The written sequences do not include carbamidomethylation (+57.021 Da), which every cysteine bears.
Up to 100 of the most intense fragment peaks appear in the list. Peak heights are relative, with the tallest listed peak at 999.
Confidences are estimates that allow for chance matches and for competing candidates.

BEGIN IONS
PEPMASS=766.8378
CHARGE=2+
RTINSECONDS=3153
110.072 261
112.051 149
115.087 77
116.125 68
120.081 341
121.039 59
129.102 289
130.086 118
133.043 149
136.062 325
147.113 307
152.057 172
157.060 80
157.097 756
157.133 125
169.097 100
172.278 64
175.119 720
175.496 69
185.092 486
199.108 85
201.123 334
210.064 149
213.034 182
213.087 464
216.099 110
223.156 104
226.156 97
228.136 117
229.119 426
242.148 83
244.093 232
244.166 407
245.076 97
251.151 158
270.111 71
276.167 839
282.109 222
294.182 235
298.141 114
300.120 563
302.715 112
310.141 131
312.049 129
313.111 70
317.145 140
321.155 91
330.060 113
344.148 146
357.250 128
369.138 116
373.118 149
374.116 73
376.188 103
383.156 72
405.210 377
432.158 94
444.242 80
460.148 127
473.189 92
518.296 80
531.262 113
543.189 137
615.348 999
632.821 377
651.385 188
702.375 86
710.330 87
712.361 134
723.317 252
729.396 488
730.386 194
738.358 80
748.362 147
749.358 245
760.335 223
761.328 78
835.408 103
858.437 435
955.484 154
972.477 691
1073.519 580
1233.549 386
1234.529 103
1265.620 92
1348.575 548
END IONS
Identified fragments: {"615.348": "y5", "276.167": "y2", "157.097": "a2", "175.119": "y1", "972.477": "y8", "1073.519": "y9", "300.120": "b3", "1348.575": "y11", "729.396": "y6", "185.092": "b2", "213.087": "PD internal", "858.437": "y7", "1233.549": "y10", "405.210": "y3", "723.317": "y12^2", "244.093": "NE internal", "282.109": "b3-H2O", "133.043": "imm C(cam)", "373.118": "PDC internal", "543.189": "b5-H2O", "712.361": "y6-NH3", "460.148": "b4", "216.099": "TN internal", "432.158": "a4", "518.296": "y4"}
Peptide: SPDCTNENPLETR
Conf.: secure
Lower-ranked matches: none in contention
Formula: C60H97N19O26S; Calculated mass: 1531.6573 Da; Backbone bonds with an ion: 12 of 12; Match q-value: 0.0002; Source protein: Sodium/potassium-transporting ATPase subunit alpha (eat-6, Q27461); Protein's organism: Caenorhabditis elegans; Precursor neutral mass: 1531.661 Da; Order taken from the database: none

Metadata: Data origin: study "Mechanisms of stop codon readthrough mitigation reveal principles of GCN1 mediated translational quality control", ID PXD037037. Organisms in this study: Caenorhabditis elegans and Homo sapiens. Protease used: trypsin. Acquired on Q Exactive HF with HCD.